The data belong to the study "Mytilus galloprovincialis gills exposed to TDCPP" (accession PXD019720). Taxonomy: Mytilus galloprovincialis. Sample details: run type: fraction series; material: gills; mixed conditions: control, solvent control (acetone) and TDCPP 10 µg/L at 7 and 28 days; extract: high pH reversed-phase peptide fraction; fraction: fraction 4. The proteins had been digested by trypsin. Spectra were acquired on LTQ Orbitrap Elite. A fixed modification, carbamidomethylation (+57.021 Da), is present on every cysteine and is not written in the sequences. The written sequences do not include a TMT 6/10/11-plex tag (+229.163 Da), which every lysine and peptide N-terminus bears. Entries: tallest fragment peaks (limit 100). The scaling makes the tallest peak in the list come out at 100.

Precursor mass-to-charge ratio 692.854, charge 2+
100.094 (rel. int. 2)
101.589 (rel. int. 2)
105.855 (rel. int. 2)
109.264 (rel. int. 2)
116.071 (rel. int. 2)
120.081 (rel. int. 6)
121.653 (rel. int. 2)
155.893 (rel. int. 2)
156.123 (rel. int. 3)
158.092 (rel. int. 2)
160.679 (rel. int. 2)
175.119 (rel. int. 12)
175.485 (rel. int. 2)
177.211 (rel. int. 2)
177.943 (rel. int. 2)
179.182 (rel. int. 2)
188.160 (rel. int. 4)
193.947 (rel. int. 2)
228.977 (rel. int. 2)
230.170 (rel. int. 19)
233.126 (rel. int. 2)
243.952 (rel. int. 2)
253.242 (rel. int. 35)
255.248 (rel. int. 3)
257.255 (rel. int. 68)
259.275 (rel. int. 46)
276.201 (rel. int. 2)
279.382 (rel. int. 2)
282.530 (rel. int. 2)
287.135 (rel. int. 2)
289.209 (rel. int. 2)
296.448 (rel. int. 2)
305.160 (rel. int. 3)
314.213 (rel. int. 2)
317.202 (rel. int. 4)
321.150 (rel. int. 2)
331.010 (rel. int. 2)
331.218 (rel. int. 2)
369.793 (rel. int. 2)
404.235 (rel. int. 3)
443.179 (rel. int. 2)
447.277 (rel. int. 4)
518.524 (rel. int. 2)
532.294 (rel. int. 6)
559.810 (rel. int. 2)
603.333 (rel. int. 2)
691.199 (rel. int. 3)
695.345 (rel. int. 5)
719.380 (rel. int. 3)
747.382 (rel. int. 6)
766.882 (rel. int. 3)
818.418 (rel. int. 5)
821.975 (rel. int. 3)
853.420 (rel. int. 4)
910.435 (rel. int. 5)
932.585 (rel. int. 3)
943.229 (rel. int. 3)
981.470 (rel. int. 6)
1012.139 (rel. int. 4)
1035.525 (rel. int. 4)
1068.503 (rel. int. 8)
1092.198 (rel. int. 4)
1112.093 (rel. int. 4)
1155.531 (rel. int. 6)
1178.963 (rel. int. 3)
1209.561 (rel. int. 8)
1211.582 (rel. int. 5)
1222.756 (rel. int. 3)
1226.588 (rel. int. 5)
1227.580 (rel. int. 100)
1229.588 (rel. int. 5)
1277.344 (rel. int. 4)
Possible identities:
* SSAGASGATGSFR, 99%
PTMs: only the fixed ones
Monoisotopic mass: 1383.6945 Da
Backbone bonds with an ion: 9 of 12
From protein: Histone H1/5 (MGAL_10B012017, A0A8B6BJX7)
Species: Mytilus galloprovincialis
Neutral mass: 1383.693 Da
Ion assignments: {"175.12": "y1", "695.35": "y7", "853.42": "y9", "910.44": "y10", "981.47": "y11", "1068.50": "y12", "317.20": "b1", "404.24": "b2", "532.29": "b4", "603.33": "b5", "747.38": "b7", "818.42": "b8", "158.09": "y1-NH3", "305.16": "y2-NH3", "289.21": "a1", "447.28": "a3", "120.08": "imm(F)", "230.17": "cleaved tag"}